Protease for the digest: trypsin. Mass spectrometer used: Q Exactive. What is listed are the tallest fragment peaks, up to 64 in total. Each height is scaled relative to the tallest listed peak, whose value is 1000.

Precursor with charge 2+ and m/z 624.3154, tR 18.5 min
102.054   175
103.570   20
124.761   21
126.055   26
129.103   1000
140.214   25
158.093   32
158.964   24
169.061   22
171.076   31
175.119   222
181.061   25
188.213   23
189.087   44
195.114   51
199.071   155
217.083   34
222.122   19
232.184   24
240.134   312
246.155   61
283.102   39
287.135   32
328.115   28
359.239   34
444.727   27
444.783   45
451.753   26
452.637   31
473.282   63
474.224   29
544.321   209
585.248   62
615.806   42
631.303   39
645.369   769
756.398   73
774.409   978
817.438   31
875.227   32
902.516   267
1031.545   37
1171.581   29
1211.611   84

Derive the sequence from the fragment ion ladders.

The precursor has m/z 624.3154 and charge 2+, which gives a neutral mass of 1246.616 Da.

With water plus a proton (19.018) as the starting point, the y ladder from the C-terminus reads:
y1 175.119: +156.101 = R
y2 246.155: +71.036 = A
y3 359.239: +113.084 = L/I
y4 473.282: +114.043 = N
y5 544.321: +71.039 = A
y6 645.369: +101.048 = T
y7 774.409: +129.040 = E
y8 902.516: +128.107 = K
y9 1031.545: +129.029 = E
The last y ion falls 216.08 short of MH+, which corresponds to a gap that may be D + T, or E + S (this step gives no order)

Here is the b series, read from the N-terminus and starting from a proton (1.007):
b2 217.083: +216.076 = a gap that may be D + T, or E + S (this step gives no order)
b4 474.224: +257.141 = a gap that may be E + K, or R + T (this step gives no order)

Together the steps give [gap 216.076]EKETANLAR, with each open stretch written as its mass. L = Leu or Ile.

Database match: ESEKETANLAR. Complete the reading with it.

The gap of 216.076 is ES, calculated 216.075.
Its calculated mass is 1246.615 Da, and the precursor gives 1246.616.

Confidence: firm, 99%
Identified fragments: [(102.054, "a1"), (158.093, "y1-NH3"), (175.119, "y1"), (189.087, "a2"), (199.071, "b2-H2O"), (217.083, "b2"), (246.155, "y2"), (287.135, "TAN internal"), (328.115, "b3-H2O"), (359.239, "y3"), (451.753, "y8²⁺"), (473.282, "y4"), (474.224, "b4"), (544.321, "y5"), (585.248, "b5-H2O"), (615.806, "precursor-NH3²⁺"), (645.369, "y6"), (756.398, "y7-H2O"), (774.409, "y7"), (902.516, "y8"), (1031.545, "y9")]